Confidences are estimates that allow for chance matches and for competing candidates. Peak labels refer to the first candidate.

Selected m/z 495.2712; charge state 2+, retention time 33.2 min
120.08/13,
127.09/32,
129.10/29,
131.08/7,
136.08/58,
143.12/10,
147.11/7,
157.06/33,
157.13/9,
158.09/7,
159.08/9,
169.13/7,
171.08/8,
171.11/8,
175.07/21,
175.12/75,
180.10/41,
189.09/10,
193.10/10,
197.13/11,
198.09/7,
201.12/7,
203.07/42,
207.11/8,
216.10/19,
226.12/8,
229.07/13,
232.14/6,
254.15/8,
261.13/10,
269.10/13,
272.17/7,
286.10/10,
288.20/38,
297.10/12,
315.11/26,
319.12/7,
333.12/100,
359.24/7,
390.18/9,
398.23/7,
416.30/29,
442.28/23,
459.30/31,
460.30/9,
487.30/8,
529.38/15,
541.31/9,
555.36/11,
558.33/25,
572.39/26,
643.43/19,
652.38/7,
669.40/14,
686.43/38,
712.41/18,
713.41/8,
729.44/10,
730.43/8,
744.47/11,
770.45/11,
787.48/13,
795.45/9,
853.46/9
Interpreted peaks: {"y1": 175.12, "b2": 203.07, "y2": 288.20, "y5": 686.43, "y3": 459.30, "y4": 572.39, "y3-NH3": 442.28, "a2": 175.07, "y5-NH3": 669.40, "y6": 787.48, "y6-NH3": 770.45, "y4-NH3": 555.36, "b3-H2O": 286.10, "y1-NH3": 158.09}
Candidate: SDTNIK[+43.0058]LR
Confidence: probable, 90%
Backbone bonds with an ion: 6 of 7; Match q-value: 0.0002; From protein: PCI domain-containing protein (PTSG_10905, F2URC3); Protein positions: 273-280; Measured neutral mass: 988.528 Da; Order not shown by the fragments: S1-D2

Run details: Digestion enzyme: trypsin.